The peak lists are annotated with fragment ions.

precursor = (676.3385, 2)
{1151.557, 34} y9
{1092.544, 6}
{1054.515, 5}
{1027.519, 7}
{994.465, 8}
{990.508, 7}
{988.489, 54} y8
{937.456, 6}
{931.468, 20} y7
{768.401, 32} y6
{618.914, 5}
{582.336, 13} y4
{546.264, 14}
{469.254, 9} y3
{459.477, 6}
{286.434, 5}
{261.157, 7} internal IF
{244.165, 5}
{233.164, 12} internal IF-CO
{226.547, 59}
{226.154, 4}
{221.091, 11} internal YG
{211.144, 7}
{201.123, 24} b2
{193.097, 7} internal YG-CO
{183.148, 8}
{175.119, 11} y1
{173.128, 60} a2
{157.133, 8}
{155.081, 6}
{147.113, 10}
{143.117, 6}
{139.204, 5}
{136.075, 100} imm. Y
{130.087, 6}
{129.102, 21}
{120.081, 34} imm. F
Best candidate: SLYGYGEIFFR
Reliability: 0.99
Modified residues: none | Precursor mass error: +1.2 ppm | Intensity explained: 67% | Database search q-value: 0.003 | Source protein: Methylmalonyl-CoA carboxyltransferase (CBS1_05640, A0AAE5XBQ1) | Protein positions: 141-151 | Protein's organism: Fervidobacterium changbaicum | Precursor neutral mass: 1350.662 Da

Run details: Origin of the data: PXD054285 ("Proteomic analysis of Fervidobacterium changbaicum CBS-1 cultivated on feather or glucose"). Source organism: Fervidobacterium changbaicum. Sample conditions: strain: CBS-1; genome: CP026721. Digestion protease: trypsin. Source instrument: Orbitrap Exploris 480.